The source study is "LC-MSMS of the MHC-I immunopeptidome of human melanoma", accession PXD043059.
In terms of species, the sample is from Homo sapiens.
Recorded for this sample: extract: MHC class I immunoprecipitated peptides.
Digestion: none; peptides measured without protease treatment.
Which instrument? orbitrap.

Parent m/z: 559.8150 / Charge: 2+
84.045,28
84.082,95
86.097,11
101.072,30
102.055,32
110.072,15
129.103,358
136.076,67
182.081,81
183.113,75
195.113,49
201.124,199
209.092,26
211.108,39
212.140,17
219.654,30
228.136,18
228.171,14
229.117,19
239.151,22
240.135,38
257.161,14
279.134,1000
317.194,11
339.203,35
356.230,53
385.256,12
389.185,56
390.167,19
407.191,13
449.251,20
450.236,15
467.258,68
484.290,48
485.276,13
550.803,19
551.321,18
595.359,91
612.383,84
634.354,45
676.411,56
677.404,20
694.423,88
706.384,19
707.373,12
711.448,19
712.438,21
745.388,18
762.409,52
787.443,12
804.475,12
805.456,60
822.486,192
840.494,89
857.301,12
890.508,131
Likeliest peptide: EVKQKVQPY
Estimated probability: 0.99
Competing matches: none
Elemental formula: C51H83N13O15 | Intensity explained: 73% | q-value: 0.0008 | Organism: Bos taurus
Peaks accounted for: 84.045 immonium E-H2O, 84.082 immonium K-NH3, 101.072 immonium Q, 102.055 a1, 136.076 immonium Y, 182.081 y1, 201.124 a2, 211.108 b2-H2O, 228.136 VQ internal, 228.171 VK internal, 229.117 b2, 257.161 KQ internal, 279.134 y2, 339.203 b3-H2O, 356.230 VKQ internal, 385.256 KQK internal, 389.185 y3-H2O, 390.167 y3-NH3, 407.191 y3, 467.258 b4-H2O, 484.290 QKVQ internal, 485.276 b4, 550.803 parent-H2O++, 595.359 b5-H2O, 634.354 y5, 694.423 b6-H2O, 712.438 b6, 745.388 y6-NH3, 762.409 y6, 822.486 b7-H2O, 840.494 b7, 890.508 y7